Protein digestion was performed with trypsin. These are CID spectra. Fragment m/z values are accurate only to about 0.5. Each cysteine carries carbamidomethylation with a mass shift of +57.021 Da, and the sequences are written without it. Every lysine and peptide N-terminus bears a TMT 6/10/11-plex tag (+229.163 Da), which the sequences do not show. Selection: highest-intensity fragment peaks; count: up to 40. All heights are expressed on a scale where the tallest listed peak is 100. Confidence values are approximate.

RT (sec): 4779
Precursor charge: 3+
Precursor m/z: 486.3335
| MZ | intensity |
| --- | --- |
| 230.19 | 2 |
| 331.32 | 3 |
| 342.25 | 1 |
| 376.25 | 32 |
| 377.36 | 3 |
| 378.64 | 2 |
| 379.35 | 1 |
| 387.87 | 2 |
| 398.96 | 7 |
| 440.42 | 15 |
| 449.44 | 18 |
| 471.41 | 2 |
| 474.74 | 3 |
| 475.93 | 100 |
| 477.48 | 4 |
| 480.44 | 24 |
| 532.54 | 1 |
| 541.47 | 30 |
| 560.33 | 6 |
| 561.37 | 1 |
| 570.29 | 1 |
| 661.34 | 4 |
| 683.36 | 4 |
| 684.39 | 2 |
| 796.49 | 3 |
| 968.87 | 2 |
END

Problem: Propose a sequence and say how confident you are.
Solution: NLLILTAIK
Certainty: firm, 99%
Other candidates: none close

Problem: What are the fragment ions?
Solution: 475.93 is b7-H2O^2+, 376.25 is y1, 541.47 is b8^2+, 480.44 is precursor-H2O^3+, 449.44 is b6^2+, 440.42 is b6-H2O^2+, 398.96 is b5^2+, 560.33 is y3, 683.36 is b4, 661.34 is y4, 331.32 is y4^2+, 377.36 is y1 isotope, 796.49 is b5, 684.39 is b4 isotope, 561.37 is y3 isotope, 570.29 is b3

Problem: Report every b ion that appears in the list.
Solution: b3, b4, b5, b6 and b8.

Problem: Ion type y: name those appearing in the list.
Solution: y1, y3 and y4.

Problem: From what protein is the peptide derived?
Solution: Clathrin heavy chain 2 (CLTCL1, P53675), residues 1026 to 1034 (shared; other genes: 1).

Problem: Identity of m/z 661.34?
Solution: That peak, m/z 661.34, is y4: the last 4 residues (TAIK), charge 1+.